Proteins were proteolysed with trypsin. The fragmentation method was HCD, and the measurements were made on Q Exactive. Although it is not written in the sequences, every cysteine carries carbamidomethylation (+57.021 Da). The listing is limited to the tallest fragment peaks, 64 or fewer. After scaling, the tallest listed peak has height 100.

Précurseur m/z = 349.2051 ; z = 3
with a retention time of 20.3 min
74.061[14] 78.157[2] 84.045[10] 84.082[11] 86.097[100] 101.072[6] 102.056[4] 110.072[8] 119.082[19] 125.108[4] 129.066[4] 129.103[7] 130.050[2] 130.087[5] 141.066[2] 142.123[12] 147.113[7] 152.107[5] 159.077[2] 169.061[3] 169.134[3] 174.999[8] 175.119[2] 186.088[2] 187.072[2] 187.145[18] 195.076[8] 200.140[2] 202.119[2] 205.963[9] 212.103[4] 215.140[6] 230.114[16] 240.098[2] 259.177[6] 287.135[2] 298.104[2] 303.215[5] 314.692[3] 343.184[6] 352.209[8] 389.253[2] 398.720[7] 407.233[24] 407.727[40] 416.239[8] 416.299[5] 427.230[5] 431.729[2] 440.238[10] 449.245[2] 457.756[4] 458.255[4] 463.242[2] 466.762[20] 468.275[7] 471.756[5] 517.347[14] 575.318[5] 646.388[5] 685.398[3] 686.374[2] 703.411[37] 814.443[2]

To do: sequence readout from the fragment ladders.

The 3+ precursor at m/z 349.2051 corresponds to a neutral mass of 1044.593 Da.

Reading from the C-terminal end, the y series starts at water plus a proton (19.018):
y1 147.113: +128.095 = K
y2 303.215: +156.102 = R
y3 416.299: +113.084 = L/I
y4 517.347: +101.048 = T
y5 646.388: +129.041 = E
y6 703.411: +57.023 = G
The whole peptide (MH+) lies 342.19 above the last y ion, matching a gap that may be R + W (this step gives no order)

Reading, N- to C-terminus: [342.19]GETLRK (unresolved stretches are given as masses). L stands for leucine or isoleucine, which have the same mass.

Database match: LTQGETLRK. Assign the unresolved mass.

LTQ weighs 342.190, for the gap of 342.19.
The whole peptide comes to 1044.593 Da, against 1044.593 measured.

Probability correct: 99%
Fragment assignments:
  74.061 y1++
  84.045 immonium E-H2O
  84.082 immonium K-NH3
  86.097 immonium L/I
  101.072 immonium Q
  102.056 immonium E
  129.103 y1-H2O+
  130.087 y1-NH3+
  147.113 y1+
  159.077 int. GE-CO
  169.061 int. GE-H2O
  186.088 int. QG
  187.072 int. GE
  187.145 a2+
  200.140 y3-NH3++
  202.119 int. TQ-CO
  212.103 int. TQ-H2O
  215.140 b2+
  230.114 int. TQ
  259.177 y4++
  287.135 int. TQG
  303.215 y2+
  314.692 y5-H2O++
  352.209 y6++
  407.233 y7-H2O++
  407.727 y7-NH3++
  416.239 y7++
  416.299 y3+
  457.756 y8-H2O++
  458.255 y8-H2O++ iso1
  466.762 y8++
  517.347 y4+
  646.388 y5+
  685.398 y6-H2O+
  703.411 y6+
  814.443 y7-NH3+